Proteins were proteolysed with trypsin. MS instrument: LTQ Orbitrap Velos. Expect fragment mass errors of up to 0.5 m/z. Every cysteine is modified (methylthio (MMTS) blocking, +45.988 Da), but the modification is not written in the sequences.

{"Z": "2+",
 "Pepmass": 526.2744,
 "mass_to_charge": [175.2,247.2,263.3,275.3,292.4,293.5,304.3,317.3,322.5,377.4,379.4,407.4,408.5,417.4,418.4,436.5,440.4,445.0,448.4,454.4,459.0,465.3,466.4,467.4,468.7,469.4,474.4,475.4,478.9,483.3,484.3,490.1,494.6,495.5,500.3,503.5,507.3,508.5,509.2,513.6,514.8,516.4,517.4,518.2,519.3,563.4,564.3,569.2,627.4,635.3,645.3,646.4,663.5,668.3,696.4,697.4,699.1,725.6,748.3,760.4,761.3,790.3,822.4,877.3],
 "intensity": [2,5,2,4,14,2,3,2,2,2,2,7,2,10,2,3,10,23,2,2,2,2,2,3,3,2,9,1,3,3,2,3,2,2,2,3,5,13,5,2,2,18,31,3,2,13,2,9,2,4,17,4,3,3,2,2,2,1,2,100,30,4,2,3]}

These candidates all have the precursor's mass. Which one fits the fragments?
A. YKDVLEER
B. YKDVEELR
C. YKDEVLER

YKDEVLER, labeled C. Number of matched b and y ions: 9 for A, 9 for B and 12 for C.

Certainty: confident
Ion assignments:
b2-NH3	275.3
b2	292.4
y2	304.3
b3	407.4
b3 13C	408.5
y3	417.4
y3 13C	418.4
y7++	445.0
y4	516.4
precursor-H2O++	517.4
b5	635.3
y5	645.3
y5 13C	646.4
y6	760.4
y6 13C	761.3
b7	877.3